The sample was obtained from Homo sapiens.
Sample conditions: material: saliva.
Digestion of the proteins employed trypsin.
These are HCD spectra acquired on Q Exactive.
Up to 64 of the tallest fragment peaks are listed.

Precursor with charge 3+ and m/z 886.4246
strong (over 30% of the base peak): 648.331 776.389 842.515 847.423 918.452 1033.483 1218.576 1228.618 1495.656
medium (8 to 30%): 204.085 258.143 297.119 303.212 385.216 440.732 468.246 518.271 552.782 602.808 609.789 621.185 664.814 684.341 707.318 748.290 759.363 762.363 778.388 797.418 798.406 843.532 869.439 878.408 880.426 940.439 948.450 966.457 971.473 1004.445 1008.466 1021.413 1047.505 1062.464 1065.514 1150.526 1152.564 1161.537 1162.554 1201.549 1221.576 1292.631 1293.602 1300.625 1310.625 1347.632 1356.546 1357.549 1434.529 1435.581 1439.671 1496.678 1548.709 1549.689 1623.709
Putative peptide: LDQGNLHTSVSSAQGQDAAQSEEKR selected as M+1 (prob. 0.90)
Modifications: none; Explained intensity: 52%; Backbone bonds with an ion: 15 of 24; Source protein: Cornulin (CRNN, Q9UBG3); Neutral mass: 2656.252 Da (M+1 peak)
Labelled peaks:
* 258.143 = int. EK
* 303.212 = y2
* 609.789 = y11 2+
* 648.331 = y5
* 664.814 = y12-H2O 2+
* 759.363 = y6-NH3
* 776.389 = y6
* 778.388 = b7
* 847.423 = y7
* 880.426 = prec-NH3 3+
* 918.452 = y8
* 948.450 = b9-H2O
* 966.457 = b9
* 1008.466 = y19 2+
* 1033.483 = y9
* 1047.505 = b10-H2O
* 1065.514 = b10
* 1150.526 = y22 2+
* 1152.564 = b11
* 1161.537 = y10
* 1201.549 = y11-NH3
* 1218.576 = y11
* 1221.576 = b12-H2O
* 1292.631 = b13-H2O
* 1293.602 = b13-NH3
* 1310.625 = b13